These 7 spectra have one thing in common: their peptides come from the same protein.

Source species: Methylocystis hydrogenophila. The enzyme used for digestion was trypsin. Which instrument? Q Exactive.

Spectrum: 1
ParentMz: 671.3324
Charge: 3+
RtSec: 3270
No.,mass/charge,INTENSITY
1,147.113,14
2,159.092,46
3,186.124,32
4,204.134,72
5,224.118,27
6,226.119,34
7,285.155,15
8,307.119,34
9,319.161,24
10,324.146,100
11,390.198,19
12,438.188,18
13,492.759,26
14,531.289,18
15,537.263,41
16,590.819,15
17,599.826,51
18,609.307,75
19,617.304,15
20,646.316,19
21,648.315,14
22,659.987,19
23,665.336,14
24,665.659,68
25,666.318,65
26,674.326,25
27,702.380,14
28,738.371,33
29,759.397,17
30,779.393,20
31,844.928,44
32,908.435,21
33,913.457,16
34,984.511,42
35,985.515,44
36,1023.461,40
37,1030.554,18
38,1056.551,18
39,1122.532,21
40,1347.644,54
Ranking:
1. WHNVKPQVDEIEFADGK, 0.99
Explained peaks: 147.113: y1 | 159.092: immonium W | 186.124: y2-18 | 204.134: y2 | 226.119: int. PQ | 319.161: y3 | 324.146: b2 | 390.198: y4 | 438.188: b3 | 609.307: y16^3 | 617.304: b10^2 | 665.336: parent-18^3 | 665.659: parent-17^3 | 674.326: y12^2 | 738.371: b12^2 | 779.393: y7 | 844.928: y15^2 | 908.435: y8 | 913.457: y16^2 | 1023.461: y9 | 1122.532: y10 | 1347.644: y12

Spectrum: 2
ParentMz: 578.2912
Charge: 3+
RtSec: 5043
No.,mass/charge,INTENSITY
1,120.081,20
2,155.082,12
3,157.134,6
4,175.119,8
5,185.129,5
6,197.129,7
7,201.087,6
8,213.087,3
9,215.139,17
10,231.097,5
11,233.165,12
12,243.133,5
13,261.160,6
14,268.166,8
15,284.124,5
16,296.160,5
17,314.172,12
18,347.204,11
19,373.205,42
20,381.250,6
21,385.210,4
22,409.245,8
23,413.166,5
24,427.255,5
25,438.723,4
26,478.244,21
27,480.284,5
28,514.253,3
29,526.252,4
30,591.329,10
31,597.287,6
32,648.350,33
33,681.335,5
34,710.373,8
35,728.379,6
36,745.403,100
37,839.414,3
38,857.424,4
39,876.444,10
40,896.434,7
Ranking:
1. EIAIAETEMPGLMATR, 0.99
Explained peaks: 155.082: int. PG | 157.134: int. IA-28 | 175.119: y1 | 185.129: int. IA | 201.087: int. AE | 213.087: int. ET-18 | 215.139: a2 | 231.097: int. ET | 243.133: b2 | 268.166: int. PGL | 296.160: b3-18 | 314.172: b3 | 347.204: y3 | 373.205: y7^2 | 385.210: int. AIAE | 409.245: b4-18 | 427.255: b4 | 438.723: y8^2 | 478.244: y4 | 480.284: b5-18 | 591.329: y5 | 648.350: y6 | 710.373: b7-18 | 728.379: b7 | 745.403: y7 | 839.414: b8-18 | 857.424: b8 | 876.444: y8

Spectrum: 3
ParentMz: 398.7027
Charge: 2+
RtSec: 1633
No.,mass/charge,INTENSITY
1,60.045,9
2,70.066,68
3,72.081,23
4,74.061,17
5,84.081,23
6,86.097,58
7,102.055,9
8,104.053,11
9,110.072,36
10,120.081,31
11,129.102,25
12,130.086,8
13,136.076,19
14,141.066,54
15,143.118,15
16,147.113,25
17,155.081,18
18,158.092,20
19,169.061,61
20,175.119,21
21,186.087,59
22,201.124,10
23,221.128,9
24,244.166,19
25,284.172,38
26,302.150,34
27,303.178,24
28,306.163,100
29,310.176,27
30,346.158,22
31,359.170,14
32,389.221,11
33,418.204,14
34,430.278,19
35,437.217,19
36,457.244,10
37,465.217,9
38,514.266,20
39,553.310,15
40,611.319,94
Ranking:
1. ANPGFYK, 0.99
Explained peaks: 70.066: immonium P | 84.081: immonium K-17 | 120.081: immonium F | 129.102: y1-18 | 130.086: y1-17 | 136.076: immonium Y | 147.113: y1 | 155.081: int. PG | 158.092: a2 | 169.061: b2-17 | 186.087: b2 | 302.150: int. PGF | 306.163: y5^2 | 310.176: y2 | 457.244: y3 | 514.266: y4 | 611.319: y5

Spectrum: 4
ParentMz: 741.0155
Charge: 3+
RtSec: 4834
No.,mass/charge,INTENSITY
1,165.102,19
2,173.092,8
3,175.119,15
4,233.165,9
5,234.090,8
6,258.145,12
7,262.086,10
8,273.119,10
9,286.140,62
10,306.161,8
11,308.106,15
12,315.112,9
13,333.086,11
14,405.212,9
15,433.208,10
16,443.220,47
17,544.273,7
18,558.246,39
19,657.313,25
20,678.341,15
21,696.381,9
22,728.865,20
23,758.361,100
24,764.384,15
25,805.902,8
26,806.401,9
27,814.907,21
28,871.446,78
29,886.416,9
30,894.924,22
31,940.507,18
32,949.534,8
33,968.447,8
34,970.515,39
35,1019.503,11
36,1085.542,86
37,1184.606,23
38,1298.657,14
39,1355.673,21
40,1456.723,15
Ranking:
1. GDIFC(cam)TATGNVDVITVDHMR, 0.99
Explained peaks: 173.092: int. TA | 175.119: y1 | 234.090: int. C(cam)T-28 | 258.145: a3 | 262.086: int. C(cam)T | 273.119: int. TGN | 286.140: b3 | 306.161: y2 | 308.106: int. FC(cam) | 405.212: a4 | 433.208: b4 | 443.220: y3 | 558.246: y4 | 657.313: y5 | 678.341: y12^2 | 728.865: y13^2 | 758.361: y6 | 764.384: y14^2 | 805.902: y15-18^2 | 806.401: y15-17^2 | 814.907: y15^2 | 871.446: y7 | 886.416: y16-17^2 | 894.924: y16^2 | 970.515: y8 | 1085.542: y9 | 1184.606: y10 | 1298.657: y11 | 1355.673: y12 | 1456.723: y13

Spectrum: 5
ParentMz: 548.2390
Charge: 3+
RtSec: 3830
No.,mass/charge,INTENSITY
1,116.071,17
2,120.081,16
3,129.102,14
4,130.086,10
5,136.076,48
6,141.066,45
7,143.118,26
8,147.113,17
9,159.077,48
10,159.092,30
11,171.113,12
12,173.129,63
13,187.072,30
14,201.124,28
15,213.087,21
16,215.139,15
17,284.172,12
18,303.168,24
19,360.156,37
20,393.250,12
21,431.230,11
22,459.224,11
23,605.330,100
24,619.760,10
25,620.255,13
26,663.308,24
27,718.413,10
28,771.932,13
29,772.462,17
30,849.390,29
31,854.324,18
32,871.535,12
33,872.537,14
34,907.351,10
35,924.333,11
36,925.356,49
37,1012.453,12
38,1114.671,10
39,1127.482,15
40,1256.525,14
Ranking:
1. GESLEDYWDYTHK, 0.99
Explained peaks: 129.102: y1-18 | 130.086: y1-17 | 136.076: immonium Y | 147.113: y1 | 159.077: a2 | 159.092: immonium W | 187.072: b2 | 284.172: y2 | 619.760: y9-18^2 | 620.255: y9-17^2 | 663.308: y5 | 849.390: y6 | 1012.453: y7 | 1127.482: y8 | 1256.525: y9

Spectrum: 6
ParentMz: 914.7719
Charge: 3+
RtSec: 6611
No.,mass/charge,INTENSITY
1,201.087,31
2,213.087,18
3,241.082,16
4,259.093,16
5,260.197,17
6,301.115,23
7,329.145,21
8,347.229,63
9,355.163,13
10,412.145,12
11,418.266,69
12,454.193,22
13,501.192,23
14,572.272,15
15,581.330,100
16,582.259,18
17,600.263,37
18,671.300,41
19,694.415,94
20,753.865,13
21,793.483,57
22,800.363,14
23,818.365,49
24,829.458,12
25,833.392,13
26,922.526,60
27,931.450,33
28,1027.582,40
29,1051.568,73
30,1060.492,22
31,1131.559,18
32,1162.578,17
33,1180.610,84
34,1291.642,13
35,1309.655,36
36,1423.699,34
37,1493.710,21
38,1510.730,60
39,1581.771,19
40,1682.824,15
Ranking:
1. AEQGDVAFLETASNEEEEVLYASIK, 0.99
Explained peaks: 201.087: b2 | 241.082: int. EE-18 | 259.093: int. EE | 260.197: y2 | 301.115: int. QGD | 329.145: b3 | 347.229: y3 | 418.266: y4 | 501.192: b5 | 572.272: a6 | 581.330: y5 | 600.263: b6 | 671.300: b7 | 694.415: y6 | 793.483: y7 | 800.363: b8-18 | 818.365: b8 | 833.392: y15-17^2 | 922.526: y8 | 931.450: b9 | 1051.568: y9 | 1060.492: b10 | 1180.610: y10 | 1291.642: y11-18 | 1309.655: y11 | 1423.699: y12 | 1493.710: y13-17 | 1510.730: y13 | 1581.771: y14 | 1682.824: y15

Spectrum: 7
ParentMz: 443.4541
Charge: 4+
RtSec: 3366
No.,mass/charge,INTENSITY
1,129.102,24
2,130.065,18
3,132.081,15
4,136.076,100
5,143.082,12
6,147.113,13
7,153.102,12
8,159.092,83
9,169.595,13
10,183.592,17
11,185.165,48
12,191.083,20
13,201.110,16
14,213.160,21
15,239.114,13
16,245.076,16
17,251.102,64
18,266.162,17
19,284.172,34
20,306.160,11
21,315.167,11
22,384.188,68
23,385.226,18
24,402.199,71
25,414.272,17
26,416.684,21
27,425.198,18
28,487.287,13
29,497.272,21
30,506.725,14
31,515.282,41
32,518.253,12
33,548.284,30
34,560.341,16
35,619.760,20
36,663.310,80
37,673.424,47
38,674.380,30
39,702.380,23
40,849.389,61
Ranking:
1. KGESLEDYWDYTHK, 0.99
Explained peaks: 129.102: y1-18 | 136.076: immonium Y | 147.113: y1 | 159.092: immonium W | 239.114: int. TH | 245.076: int. ED | 266.162: y2-18 | 284.172: y2 | 315.167: b3 | 384.188: b4-18 | 402.199: b4 | 416.684: y6-17^2 | 425.198: y6^2 | 487.287: a5 | 497.272: b5-18 | 506.725: y7^2 | 515.282: b5 | 548.284: y4 | 619.760: y9-18^2 | 663.310: y5 | 849.389: y6

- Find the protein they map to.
  Adenosylhomocysteinase (ahcY, A0ABX6EJY7, Methylocystis rosea).

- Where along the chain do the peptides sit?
  EIAIAETEMPGLMATR (23-38), KGESLEDYWDYTHK (105-118), GESLEDYWDYTHK (106-118), AEQGDVAFLETASNEEEEVLYASIK (148-172), ANPGFYK (177-183), GDIFCTATGNVDVITVDHMR (308-327), WHNVKPQVDEIEFADGK (355-371).

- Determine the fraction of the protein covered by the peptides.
  99 out of 469 residues (21%).